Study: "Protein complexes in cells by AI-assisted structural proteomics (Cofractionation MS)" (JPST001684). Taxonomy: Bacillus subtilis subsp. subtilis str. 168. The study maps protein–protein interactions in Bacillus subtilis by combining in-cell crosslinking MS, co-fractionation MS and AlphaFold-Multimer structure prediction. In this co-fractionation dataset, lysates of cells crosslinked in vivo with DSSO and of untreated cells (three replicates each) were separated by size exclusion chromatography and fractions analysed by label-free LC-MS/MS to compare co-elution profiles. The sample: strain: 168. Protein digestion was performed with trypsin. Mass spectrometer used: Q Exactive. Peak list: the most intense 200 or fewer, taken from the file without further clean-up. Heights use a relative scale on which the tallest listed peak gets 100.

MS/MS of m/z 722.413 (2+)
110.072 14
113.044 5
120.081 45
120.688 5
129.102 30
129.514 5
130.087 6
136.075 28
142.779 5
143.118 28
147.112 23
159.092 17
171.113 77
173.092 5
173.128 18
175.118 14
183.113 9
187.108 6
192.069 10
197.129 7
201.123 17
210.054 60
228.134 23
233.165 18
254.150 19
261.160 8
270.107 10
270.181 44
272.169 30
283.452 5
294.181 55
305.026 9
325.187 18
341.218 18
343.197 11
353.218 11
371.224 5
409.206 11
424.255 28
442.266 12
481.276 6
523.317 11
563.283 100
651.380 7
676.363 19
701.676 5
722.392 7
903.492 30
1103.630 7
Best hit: VAVATVGAVLPGN[Deamidated]FK
Assignment confidence: 99%
Competing matches: none found
Calculated monoisotopic mass: 1442.8133 Da
Intensity explained: 65%
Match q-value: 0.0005
Protein: Phenylalanine--tRNA ligase beta subunit (pheT, P17922)
Taxon: Bacillus subtilis
Order not shown by the fragments: V1-A2, G7-V9, P11-G12
Labelled peaks: {"120.081": "immonium F", "129.102": "y1-H2O", "130.087": "y1-NH3", "143.118": "a2", "147.112": "y1", "171.113": "b2", "173.092": "int. AT", "173.128": "int. TV-CO", "183.113": "int. TV-H2O", "201.123": "int. TV", "228.134": "int. VGA", "270.107": "int. PGN[Deamidated]", "270.181": "b3", "294.181": "y2", "341.218": "b4", "343.197": "int. AVAT", "409.206": "y3", "424.255": "b5-H2O", "442.266": "b5", "563.283": "y5", "651.380": "b8-H2O", "676.363": "y6", "903.492": "y9"}